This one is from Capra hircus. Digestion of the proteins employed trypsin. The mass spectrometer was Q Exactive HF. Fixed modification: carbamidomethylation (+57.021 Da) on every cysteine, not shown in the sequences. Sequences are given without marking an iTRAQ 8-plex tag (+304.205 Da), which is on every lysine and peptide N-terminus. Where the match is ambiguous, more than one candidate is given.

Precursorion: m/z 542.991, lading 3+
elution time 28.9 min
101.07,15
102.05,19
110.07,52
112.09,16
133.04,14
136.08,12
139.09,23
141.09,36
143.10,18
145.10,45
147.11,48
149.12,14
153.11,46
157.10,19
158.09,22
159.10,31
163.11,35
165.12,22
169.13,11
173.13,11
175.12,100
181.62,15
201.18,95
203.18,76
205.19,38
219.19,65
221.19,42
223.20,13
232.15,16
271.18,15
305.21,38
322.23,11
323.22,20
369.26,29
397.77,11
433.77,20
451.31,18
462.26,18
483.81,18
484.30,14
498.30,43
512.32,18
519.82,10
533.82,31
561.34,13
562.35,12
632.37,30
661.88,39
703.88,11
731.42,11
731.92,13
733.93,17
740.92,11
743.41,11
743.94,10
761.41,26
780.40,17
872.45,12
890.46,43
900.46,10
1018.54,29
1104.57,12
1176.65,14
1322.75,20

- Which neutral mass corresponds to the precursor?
  1625.951 Da, obtained as 3 × (m/z − 1.00728).

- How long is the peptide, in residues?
  9 residues in total.

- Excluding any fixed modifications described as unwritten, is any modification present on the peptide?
  No, none to report.

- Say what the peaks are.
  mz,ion
175.12,y(1)
462.26,y(4)
561.34,y(5)
632.37,y(6)
761.41,y(7)
890.46,y(8)
369.26,b(1)++
433.77,b(2)++
498.30,b(3)++
533.82,b(4)++
158.09,y(1)-NH3
271.18,y(2)-NH3
743.41,y(7)-H2O
872.45,y(8)-H2O
1322.75,b(7)-NH3
661.88,b(7)-NH3++
102.05,imm(E)
112.09,imm(R-NH3)
305.21,whole tag

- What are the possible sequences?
  KEEAVSSLR
Match confidence: 0.99
Could also be: none found

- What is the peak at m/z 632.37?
  m/z 632.37 is y(6): the last 6 residues (AVSSLR), charge 1+.

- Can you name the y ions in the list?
  y1, y4, y5, y6, y7 and y8.

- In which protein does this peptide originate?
  Centrosomal protein 131 (A0A8C2Y2C2), residues 1105 to 1113 (other genes whose proteins hold it: 2).